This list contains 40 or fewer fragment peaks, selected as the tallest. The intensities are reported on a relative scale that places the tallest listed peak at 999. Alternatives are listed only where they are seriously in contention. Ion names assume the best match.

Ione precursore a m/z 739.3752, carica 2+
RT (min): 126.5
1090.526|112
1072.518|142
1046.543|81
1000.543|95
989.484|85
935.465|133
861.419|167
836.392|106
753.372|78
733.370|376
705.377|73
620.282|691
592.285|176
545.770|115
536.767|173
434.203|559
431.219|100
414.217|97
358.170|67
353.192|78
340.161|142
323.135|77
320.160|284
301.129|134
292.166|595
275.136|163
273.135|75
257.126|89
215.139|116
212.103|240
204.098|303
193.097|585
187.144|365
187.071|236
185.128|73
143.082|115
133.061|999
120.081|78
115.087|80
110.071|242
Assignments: 133.061 -> y1 +N; 204.098 -> y2 +A; 275.136 -> y3 +A; 320.160 -> b2 +(cam)-YV; 434.203 -> b3 +N; 620.282 -> b4 +W; 733.370 -> b5 +I; 861.419 -> b6 +Q; 989.484 -> b7 +Q; 1090.526 -> b8 +T; 187.071 -> y2-NH3; 257.126 -> y3-H2O; 1072.518 -> b8-H2O; 193.097 -> a1; 292.166 -> a2; 592.285 -> a4; 115.087 -> AA-CO internal; 143.082 -> AA internal; 185.128 -> IA internal; 187.144 -> TI-CO internal; 215.139 -> TI internal; 273.135 -> NW-CO internal; 301.129 -> NW internal; 340.161 -> QQT-H2O internal; 358.170 -> QQT internal; 414.217 -> NWI internal
Putative peptide: (cam)-YVNWIQQTIAAN
Conf.: moderate

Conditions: The material is from Mus musculus. Immunoprecipitation of tagged baits from transfected human 293 cells; in-gel or FASP trypsin digestion; nanoLC on 50 cm EASY-Spray C18 column, 190 min gradient; Orbitrap Fusion Lumos DDA or Orbitrap Exploris 480 DIA; MaxQuant. Sample details: strain: Flp-In T-REx 293; material: cells; genotype: TBLR1 knockout; treatment: bait: wild-type TBLR1-mCherry. Enzymatic digestion was performed using trypsin. Frag. method: HCD.